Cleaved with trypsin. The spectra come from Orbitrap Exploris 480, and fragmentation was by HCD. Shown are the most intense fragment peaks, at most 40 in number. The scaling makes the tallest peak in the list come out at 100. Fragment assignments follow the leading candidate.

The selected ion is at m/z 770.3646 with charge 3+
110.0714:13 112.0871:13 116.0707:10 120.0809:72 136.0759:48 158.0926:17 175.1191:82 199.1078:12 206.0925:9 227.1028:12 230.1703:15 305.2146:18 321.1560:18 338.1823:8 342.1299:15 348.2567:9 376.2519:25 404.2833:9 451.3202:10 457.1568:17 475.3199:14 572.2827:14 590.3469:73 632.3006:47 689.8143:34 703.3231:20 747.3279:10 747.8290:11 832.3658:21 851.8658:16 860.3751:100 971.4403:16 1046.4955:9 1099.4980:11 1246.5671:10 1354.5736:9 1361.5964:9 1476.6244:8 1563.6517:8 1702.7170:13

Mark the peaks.
175.1191 = y1 +R, 338.1823 = y2 +Y, 572.2827 = y4 +SF, 703.3231 = y5 +M, 832.3658 = y6 +E, 632.3006 = y9++ +FQR, 689.8143 = y10++ +D, 747.3279 = y11++ +D, 860.3751 = y13++ +PE, 376.2519 = b1 +[TMTpro]-A, 475.3199 = b2 +V, 590.3469 = b3 +D, 1046.4955 = b7, 158.0926 = y1-NH3, 321.1560 = y2-NH3, 971.4403 = y7-NH3, 1099.4980 = y8-NH3, 1246.5671 = y9-NH3, 1361.5964 = y10-NH3, 1476.6244 = y11-NH3, 1702.7170 = y13-NH3, 851.8658 = y13-NH3++, 348.2567 = a1, 199.1078 = PE-CO internal, 227.1028 = PE internal, 342.1299 = DPE internal, 457.1568 = DPED internal, 112.0871 = R-NH3 immonium, 120.0809 = F immonium, 136.0759 = Y immonium, 305.2146 = tag ion, 747.8290 = y11++ isotope

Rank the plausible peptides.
{"[TMTpro]-AVDPEDDFQREMSFYR": "high"}

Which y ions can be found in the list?
y1, y2, y4, y5, y6, y9, y10, y11 and y13.

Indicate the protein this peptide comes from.
Probable rRNA-processing protein EBP2 (EBNA1BP2, Q99848), residues 95 to 110.

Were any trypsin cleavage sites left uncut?
1, on the C-terminal side of R10.

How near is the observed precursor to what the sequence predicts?
The error is -1.5 ppm relative to the theoretical m/z of 770.3658.